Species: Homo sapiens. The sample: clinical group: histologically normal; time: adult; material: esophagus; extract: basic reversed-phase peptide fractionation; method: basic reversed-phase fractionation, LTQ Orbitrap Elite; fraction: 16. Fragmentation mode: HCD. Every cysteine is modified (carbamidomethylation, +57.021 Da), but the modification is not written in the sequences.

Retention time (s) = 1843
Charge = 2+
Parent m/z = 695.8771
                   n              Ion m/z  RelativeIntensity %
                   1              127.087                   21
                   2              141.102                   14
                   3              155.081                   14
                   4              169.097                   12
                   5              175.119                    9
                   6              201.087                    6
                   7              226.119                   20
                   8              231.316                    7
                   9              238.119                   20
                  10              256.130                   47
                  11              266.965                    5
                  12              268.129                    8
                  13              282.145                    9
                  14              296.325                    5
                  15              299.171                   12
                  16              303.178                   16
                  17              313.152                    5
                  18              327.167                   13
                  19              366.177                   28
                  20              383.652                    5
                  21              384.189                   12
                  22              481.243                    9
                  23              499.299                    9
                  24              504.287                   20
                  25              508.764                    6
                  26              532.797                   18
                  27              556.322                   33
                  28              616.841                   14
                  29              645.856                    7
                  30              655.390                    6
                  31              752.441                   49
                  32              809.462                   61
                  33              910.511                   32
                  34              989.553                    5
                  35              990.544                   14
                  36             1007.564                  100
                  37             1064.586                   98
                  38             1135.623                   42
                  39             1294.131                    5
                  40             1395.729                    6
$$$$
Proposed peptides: {"TGPAGPTGPVGPVGAR": "99%"}
Modified residues: none; Theoretical neutral mass: 1389.7365 Da; Backbone bonds with an ion: 12 of 15; Measured neutral mass: 1389.740 Da; Stretches of unproven order: T1-G2, P12-V13, G14-A15
Annotated peaks: 127.087 -> int. GP-CO | 141.102 -> int. PA-CO | 155.081 -> int. GP | 169.097 -> int. PA | 175.119 -> y1 | 226.119 -> int. GPA | 238.119 -> b3-H2O | 256.130 -> b3 | 299.171 -> a4 | 303.178 -> y3 | 313.152 -> int. GPTG | 327.167 -> b4 | 366.177 -> b5-H2O | 384.189 -> b5 | 481.243 -> b6 | 499.299 -> y5 | 504.287 -> y11^2 | 532.797 -> y12^2 | 556.322 -> y6 | 616.841 -> y14^2 | 655.390 -> y7 | 752.441 -> y8 | 809.462 -> y9 | 910.511 -> y10 | 989.553 -> y11-H2O | 990.544 -> y11-NH3 | 1007.564 -> y11 | 1064.586 -> y12 | 1135.623 -> y13